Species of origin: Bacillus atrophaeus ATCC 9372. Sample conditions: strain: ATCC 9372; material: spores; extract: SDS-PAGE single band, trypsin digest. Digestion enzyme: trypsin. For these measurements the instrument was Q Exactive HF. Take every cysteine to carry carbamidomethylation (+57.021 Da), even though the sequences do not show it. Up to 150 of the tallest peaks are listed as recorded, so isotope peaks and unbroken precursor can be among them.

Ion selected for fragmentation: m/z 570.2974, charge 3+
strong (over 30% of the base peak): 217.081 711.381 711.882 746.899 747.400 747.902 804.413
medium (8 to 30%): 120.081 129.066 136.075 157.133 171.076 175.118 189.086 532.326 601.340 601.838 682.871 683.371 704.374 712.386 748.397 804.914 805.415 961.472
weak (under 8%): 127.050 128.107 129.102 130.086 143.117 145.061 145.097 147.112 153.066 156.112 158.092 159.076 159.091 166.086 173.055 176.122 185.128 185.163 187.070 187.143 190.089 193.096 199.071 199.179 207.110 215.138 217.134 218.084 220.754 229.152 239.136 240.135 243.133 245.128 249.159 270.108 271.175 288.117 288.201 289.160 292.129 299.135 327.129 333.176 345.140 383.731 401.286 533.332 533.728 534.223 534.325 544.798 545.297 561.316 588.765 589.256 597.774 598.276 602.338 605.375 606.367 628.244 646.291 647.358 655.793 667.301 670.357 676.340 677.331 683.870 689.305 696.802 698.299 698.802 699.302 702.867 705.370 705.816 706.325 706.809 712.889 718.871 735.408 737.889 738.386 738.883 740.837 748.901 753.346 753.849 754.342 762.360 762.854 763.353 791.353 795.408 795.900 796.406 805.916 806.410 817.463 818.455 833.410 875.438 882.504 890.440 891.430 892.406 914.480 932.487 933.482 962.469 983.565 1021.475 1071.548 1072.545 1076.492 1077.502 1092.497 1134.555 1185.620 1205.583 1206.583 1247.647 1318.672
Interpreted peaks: 746.899 -> y13^2 | 747.400 -> y13^2+i | 711.381 -> y12^2 | 217.081 -> b2 | 711.882 -> y12^2+i | 747.902 -> y13^2+2i | 804.413 -> y14^2 | 804.914 -> y14^2+i | 532.326 -> y4 | 189.086 -> a2 | 175.118 -> y1 | 805.415 -> y14^2+2i | 601.340 -> y10^2 | 682.871 -> y11^2 | 129.066 -> AG internal | 712.386 -> y12^2+2i | 136.075 -> imm Y | 704.374 -> y6 | 683.371 -> y11^2+i | 601.838 -> y10^2+i | 748.397 -> y13^2+3i | 817.463 -> y7 | 533.332 -> y4+i | 544.798 -> y9^2 | 932.487 -> y8 | 712.889 -> y12^2+3i | 683.870 -> y11^2+2i | 218.084 -> b2+i | 271.175 -> y2-NH3 | 795.900 -> y14-NH3^2 | 270.108 -> b3-H2O | 173.055 -> GD internal | 1071.548 -> y9-NH3 | 288.117 -> b3 | 545.297 -> y9^2+i | 401.286 -> y3 | 602.338 -> y10^2+2i | 190.089 -> a2+i | 288.201 -> y2 | 159.076 -> DA-CO internal | 199.071 -> b2-H2O | 145.061 -> GD-CO internal | 327.129 -> b4-H2O | 647.358 -> y5 | 738.386 -> y13-NH3^2 | 805.916 -> y14^2+3i | 892.406 -> b8 | 345.140 -> b4 | 1072.545 -> y9-NH3+i | 702.867 -> y12-NH3^2 | 795.408 -> y14-H2O^2 | 292.129 -> AGY internal | 158.092 -> y1-NH3 | 738.883 -> y13-NH3^2+i | 914.480 -> y8-H2O | 737.889 -> y13-H2O^2 | 646.291 -> b12-NH3^2 | 176.122 -> y1+i | 187.070 -> DA internal | 796.406 -> y14-NH3^2+i
Candidate sequences: {"TDAGYIRDLGDMLLR": 0.99}
Molecular formula: C73H121N21O24S
Matched intensity: 73%
Cleavages seen: 14 of 14
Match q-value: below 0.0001
Protein: DinB-like domain-containing protein (BATR1942_00360, A0ABN3Z8P8)
Residues: 114-128